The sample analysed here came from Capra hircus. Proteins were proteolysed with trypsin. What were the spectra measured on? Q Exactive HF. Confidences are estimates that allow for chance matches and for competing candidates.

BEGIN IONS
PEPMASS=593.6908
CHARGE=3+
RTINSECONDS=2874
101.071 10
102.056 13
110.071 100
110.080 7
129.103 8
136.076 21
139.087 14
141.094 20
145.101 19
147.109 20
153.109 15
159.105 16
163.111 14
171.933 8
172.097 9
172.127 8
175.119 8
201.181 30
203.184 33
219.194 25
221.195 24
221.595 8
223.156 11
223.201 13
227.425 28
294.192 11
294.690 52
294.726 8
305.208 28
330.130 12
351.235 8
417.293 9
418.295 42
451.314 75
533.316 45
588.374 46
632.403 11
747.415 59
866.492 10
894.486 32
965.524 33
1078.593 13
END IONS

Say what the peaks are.
mz,ion
451.31,y(1)+ +K(itraq8)
588.37,y(2)+ +H
294.69,y(2)++
351.24,y(3)++ +I
418.30,b(1)+ +(itraq8)-L
533.32,b(2)+ +N(deam)
632.40,b(3)+ +V
747.42,b(4)+ +D
894.49,b(5)+ +F
965.52,b(6)+ +A
1078.59,b(7)+ +L
866.49,a(5)+
330.13,internal N(deam)VD
110.07,immonium H

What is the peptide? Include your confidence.
  (itraq8)-LN(deam)VDFALIHK(itraq8) (very high, 99%)

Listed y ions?
y1, y2 and y3.

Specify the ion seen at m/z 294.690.
The signal at m/z 294.690 corresponds to y(2)++, namely the last 2 residues (HK), charge 2+.

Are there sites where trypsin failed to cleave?
None present.

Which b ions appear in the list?
b1, b2, b3, b4, b5, b6 and b7.